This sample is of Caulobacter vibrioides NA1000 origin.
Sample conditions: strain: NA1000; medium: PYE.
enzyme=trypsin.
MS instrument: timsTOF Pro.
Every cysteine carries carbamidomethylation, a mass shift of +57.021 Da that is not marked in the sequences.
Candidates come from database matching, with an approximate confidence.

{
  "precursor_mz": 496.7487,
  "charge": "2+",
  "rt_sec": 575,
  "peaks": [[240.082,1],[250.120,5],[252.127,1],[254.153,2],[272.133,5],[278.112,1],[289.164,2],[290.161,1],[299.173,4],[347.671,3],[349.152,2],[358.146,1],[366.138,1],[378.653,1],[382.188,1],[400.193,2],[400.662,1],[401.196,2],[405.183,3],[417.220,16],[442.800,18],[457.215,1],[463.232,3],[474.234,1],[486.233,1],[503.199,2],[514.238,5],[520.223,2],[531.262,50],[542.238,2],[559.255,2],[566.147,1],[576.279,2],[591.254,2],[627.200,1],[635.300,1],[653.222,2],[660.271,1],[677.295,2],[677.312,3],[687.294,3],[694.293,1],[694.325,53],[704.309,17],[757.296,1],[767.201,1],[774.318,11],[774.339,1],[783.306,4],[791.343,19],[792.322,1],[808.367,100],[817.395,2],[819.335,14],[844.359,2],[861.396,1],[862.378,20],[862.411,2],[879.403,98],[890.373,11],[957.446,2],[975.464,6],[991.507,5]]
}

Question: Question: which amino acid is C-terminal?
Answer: Arginine (R)

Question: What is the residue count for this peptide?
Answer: Length: 8 residues.

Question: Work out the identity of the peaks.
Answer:
- internal-NY-28, 250.12
- y2-17, 272.13
- internal-NY, 278.11
- y2, 289.16
- b3, 299.17
- y5(2+), 347.67
- internal-ANY, 349.15
- y3-17, 400.19
- y3, 417.22
- y4-17, 514.24
- y4, 531.26
- b5-17, 559.26
- b5, 576.28
- y5-17, 677.30
- y5, 694.33
- y6-17, 791.34
- y6, 808.37
- y7-17, 862.38
- y7, 879.40

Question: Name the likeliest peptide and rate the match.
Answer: IANYNQNR
Est. probability: 99%

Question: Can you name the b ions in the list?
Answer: b3 and b5.

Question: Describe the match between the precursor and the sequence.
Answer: Error -0.7 ppm vs. calculated m/z 496.7490.